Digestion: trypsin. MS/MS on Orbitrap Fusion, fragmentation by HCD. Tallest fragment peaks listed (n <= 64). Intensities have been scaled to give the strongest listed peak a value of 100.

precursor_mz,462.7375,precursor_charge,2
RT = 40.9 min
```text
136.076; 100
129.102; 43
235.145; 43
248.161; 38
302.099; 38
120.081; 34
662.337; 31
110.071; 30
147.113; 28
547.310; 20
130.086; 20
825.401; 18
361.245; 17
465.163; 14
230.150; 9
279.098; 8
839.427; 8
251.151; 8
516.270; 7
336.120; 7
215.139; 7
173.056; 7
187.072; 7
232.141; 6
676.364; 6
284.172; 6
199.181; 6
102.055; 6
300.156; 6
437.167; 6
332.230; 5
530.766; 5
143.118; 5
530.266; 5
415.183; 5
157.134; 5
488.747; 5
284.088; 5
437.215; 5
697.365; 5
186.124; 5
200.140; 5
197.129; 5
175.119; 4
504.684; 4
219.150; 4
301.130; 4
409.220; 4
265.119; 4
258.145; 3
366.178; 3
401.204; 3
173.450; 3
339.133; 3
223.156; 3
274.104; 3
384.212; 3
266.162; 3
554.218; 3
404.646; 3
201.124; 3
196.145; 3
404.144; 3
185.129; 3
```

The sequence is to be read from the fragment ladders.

Precursor (2+) at m/z 462.7375: neutral mass 923.460 Da.

y series (read from the C-terminus; start 19.018, water plus a proton):
y1 147.113: +128.095 = K
y2 248.161: +101.048 = T
y3 361.245: +113.084 = L/I
y(n) 547.310: +186.065 = possibly W, or A + D, or E + G (order not shown)
y(n) 662.337: +115.027 = D
y(n) 825.401: +163.064 = Y
Taking the last y ion from MH+ leaves 99.07 = V

That gives VYD(186.065 Da)LTK; these steps do not settle the rest. I and L are not distinguished.

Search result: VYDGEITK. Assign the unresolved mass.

- GE: calculated 186.064, observed 186.065
The whole peptide comes to 923.460 Da, against 923.460 measured.

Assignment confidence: near certain, 99%
Annotation:
  102.055 imm E
  129.102 y1-18
  130.086 y1-17
  136.076 imm Y
  147.113 y1
  173.056 DG internal
  187.072 GE internal
  197.129 IT-18 internal
  215.139 IT internal
  230.150 y2-18
  235.145 a2
  248.161 y2
  279.098 YD internal
  284.088 DGE-18 internal
  300.156 GEI internal
  302.099 DGE internal
  336.120 YDG internal
  361.245 y3
  401.204 GEIT internal
  415.183 DGEI internal
  465.163 YDGE internal
  547.310 y5
  662.337 y6
  825.401 y7